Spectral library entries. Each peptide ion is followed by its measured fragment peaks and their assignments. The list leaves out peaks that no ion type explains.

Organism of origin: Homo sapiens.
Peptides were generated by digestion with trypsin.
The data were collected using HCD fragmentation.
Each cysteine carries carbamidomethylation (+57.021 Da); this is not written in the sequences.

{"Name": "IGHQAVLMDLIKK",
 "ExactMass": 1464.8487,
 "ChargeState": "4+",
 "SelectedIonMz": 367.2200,
 "data": [[110.0710, 29, "imm H"], [129.1017, 100, "y1-H2O"], [130.0859, 20, "y1-NH3"], [147.1121, 28, "y1"], [257.1957, 19, "y2-H2O"], [275.2067, 52, "y2"], [323.1452, 29, "GHQ internal"], [342.2017, 15, "DLI internal"], [360.1566, 49, "LMD internal"], [374.2223, 13, "y6++"], [388.2901, 35, "y3"], [394.1818, 76, "GHQA internal"], [473.2385, 14, "LMDL internal"], [501.3743, 40, "y4"], [507.2659, 27, "b5"], [589.3099, 21, "b6-NH3"], [606.3323, 68, "b6"], [616.4003, 92, "y5"], [747.4409, 57, "y6"], [860.5239, 14, "y7"]]}
ID confidence: highly likely, 90%

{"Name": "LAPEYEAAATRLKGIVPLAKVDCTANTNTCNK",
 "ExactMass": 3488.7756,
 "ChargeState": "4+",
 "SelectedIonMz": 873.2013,
 "data": [[129.1021, 52, "y1-H2O"], [136.0756, 15, "imm Y"], [157.1335, 43, "a2"], [185.1284, 29, "b2"], [199.1077, 71, "PE-CO internal"], [227.1025, 100, "PE internal"], [261.1553, 14, "y2"], [265.1185, 12, "EY-CO internal"], [282.1805, 18, "b3"], [293.1135, 12, "EY internal"], [390.1657, 29, "PEY internal"], [410.2765, 16, "PLAK internal"], [421.1863, 16, "y3"], [519.2068, 20, "PEYE internal"], [522.2308, 17, "y4"], [590.2420, 13, "PEYEA internal"], [636.2751, 15, "y5"], [737.3257, 15, "y6"], [851.3699, 28, "y7"], [903.9255, 21, "y16++"], [922.4052, 18, "y8"], [1023.4434, 12, "y9"], [1027.1960, 21, "y28+++"], [1183.4847, 21, "y10"], [1298.5105, 51, "y11"], [1397.5743, 35, "y12"], [1525.6576, 11, "y13"]]}
ID confidence: almost certain, 99%